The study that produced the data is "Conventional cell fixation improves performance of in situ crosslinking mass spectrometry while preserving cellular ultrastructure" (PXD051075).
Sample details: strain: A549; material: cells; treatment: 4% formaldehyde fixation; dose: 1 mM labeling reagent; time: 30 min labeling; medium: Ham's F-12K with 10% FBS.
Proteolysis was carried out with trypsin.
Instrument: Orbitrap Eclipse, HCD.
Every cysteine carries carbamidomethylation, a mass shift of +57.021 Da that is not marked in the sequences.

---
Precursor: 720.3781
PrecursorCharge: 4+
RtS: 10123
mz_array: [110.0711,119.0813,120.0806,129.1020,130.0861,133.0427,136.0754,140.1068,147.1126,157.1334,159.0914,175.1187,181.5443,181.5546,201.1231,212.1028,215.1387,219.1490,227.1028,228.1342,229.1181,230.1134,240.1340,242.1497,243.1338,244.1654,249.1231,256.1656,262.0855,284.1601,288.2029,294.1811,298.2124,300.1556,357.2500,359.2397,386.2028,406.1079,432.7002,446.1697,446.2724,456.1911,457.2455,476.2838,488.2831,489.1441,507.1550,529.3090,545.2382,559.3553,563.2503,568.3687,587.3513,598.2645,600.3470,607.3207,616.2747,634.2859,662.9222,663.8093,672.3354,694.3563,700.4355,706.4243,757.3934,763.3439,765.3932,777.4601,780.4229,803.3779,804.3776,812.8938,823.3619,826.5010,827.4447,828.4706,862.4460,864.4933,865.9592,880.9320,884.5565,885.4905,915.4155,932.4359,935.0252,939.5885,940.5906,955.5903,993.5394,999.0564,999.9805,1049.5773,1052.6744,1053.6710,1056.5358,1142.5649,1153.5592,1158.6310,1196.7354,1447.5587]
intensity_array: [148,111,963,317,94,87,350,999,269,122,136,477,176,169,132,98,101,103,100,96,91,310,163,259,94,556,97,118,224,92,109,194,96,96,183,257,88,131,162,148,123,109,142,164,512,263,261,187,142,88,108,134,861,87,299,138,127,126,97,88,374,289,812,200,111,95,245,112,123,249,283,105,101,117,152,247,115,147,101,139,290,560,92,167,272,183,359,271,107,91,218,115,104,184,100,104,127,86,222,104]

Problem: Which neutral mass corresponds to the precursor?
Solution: Applying (m/z − 1.00728) × 4 yields 2877.483 Da.

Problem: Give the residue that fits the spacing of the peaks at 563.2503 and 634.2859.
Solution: The distance between the peaks is 71.0356, which fits the residue mass of alanine (A), 71.0371.

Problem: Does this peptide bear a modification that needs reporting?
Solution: Modified: yes (propionylation on K20).

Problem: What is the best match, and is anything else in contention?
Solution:
1. TCTTVAFTQVNSEDKGALAK(prop)LVEAIR, 0.90

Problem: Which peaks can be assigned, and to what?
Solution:
175.1187: y1
288.2029: y2
359.2397: y3
488.2831: y4
587.3513: y5
294.1811: y5++
700.4355: y6
884.5565: y7
955.5903: y8
1196.7354: y11
662.9222: y12++
828.4706: y15++
885.4905: y16++
935.0252: y17++
999.0564: y18++
1049.5773: y19++
1158.6310: y21++
262.0855: b2
563.2503: b5
634.2859: b6
446.1697: b4-H2O
545.2382: b5-H2O
616.2747: b6-H2O
763.3439: b7-H2O
242.1497: internal-GAL
256.1656: internal-ALA
300.1556: internal-VEA
120.0806: imm(F)
133.0427: imm(C(cam))

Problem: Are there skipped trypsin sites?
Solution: 1 found, after K15.

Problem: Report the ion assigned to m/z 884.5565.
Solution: m/z 884.5565 is labelled y7, which refers to the last 7 residues (KLVEAIR), charge 1+.

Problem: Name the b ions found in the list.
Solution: b2, b5 and b6.